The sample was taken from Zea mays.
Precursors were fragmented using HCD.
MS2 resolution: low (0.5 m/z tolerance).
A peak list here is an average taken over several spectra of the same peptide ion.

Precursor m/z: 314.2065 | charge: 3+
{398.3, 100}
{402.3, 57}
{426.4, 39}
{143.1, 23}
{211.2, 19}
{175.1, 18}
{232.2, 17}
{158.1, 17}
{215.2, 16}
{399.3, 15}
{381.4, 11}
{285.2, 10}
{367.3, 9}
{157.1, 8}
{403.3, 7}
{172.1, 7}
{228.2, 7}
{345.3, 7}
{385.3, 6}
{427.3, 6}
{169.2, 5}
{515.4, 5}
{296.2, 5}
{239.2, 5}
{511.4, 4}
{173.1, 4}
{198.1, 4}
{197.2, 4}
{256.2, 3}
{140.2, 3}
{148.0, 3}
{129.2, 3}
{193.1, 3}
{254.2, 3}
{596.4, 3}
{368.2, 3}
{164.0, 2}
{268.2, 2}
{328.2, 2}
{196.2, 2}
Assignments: {"158.1": "y1-NH3", "175.1": "y1", "215.2": "y2-NH3", "228.2": "a2", "232.2": "y2", "239.2": "b2-NH3", "256.2": "b2", "285.2": "a3", "296.2": "b3-NH3", "328.2": "y3-NH3", "345.3": "y3", "402.3": "y4", "403.3": "y4 isotope", "426.4": "b4", "427.3": "b4 isotope", "515.4": "y5", "596.4": "b6"}
Call: RVGIIGLGR
Reliability: 0.99
Modified residues: none
Chemical formula: C41H77N15O10
Theoretical neutral mass: 939.5978 Da
Share of listed intensity explained: 48%
Bonds covered: 6 of 8